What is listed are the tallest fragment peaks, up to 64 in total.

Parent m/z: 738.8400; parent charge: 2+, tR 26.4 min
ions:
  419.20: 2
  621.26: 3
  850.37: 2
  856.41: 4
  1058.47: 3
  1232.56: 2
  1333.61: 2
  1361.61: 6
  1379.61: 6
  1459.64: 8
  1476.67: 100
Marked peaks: {"y8": 856.41, "y10 +SD": 1058.47, "b3 +RFD": 419.20, "b5 +SD": 621.26, "b8 +AAS": 850.37, "b11 +PRE": 1232.56, "b12 +E": 1361.61, "a12": 1333.61, "parent": 1476.67}
Proposed peptide: RFDSDAASPREEP
Reliability: strong, 90%
Could also be: nothing close
Molecular formula: C61H93N19O24; Theoretical neutral mass: 1475.6641 Da; Precursor mass error: +0.9 ppm; Share of listed intensity explained: 90%; Backbone bonds with an ion: 5 of 12; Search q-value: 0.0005; Species: Homo sapiens; Precursor neutral mass: 1475.665 Da; Stretches of unproven order: R1-D3, S4-D5, A6-S8, P9-E11

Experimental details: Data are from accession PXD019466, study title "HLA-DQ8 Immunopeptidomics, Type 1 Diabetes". The sample was taken from Homo sapiens. Conditions of this sample: material: B lymphoblastoid cells (EBV-transformed), HLA-DQ8 immunopurified peptides; extract: anti-HLA-DQ immunoaffinity, acid elution. Note that the peptides were measured with no protease digestion. Acquisition was done on Orbitrap Fusion.